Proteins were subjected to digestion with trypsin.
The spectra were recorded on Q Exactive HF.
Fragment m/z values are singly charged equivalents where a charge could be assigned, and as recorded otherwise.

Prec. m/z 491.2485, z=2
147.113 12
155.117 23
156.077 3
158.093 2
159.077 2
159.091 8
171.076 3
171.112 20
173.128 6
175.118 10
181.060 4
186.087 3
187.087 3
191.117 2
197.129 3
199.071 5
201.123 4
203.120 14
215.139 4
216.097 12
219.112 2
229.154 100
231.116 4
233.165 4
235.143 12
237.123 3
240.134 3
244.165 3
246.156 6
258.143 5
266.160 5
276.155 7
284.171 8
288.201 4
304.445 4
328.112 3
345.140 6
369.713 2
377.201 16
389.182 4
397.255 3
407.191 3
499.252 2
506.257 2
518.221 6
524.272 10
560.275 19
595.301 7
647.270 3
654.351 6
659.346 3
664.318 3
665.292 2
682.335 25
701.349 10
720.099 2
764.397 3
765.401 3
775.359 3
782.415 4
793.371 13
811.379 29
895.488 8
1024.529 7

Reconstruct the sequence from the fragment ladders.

The precursor m/z of 491.2485 at charge 2+ translates to a neutral mass of 980.482 Da.

From a start of water plus a proton (19.018), the y ions read from the C-terminal end:
y1 147.113: +128.095 = K
y2 276.155: +129.042 = E
y3 377.201: +101.046 = T
y4 524.272: +147.071 = F
y5 595.301: +71.029 = A
y6 682.335: +87.034 = S
y7 811.379: +129.044 = E
Last y -> MH+ (whole peptide): 170.11 = possibly A + V, or G + L/I (order not shown)

Reading, N- to C-terminus: (170.11 Da)ESAFTEK (unresolved stretches are given as masses).

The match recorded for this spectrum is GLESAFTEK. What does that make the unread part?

- GL: calculated 170.106, observed 170.11
Calculated mass 980.481 Da; observed 980.482 Da.

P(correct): 0.99
Annotated peaks:
- y7, 811.379
- y6, 682.335
- b2, 171.112
- y3, 377.201
- y7-H2O, 793.371
- y1, 147.113
- y4, 524.272
- y5, 595.301
- y2, 276.155
- y2-H2O, 258.143
- SAFT internal, 407.191
- y6-H2O, 664.318
- y4-H2O, 506.257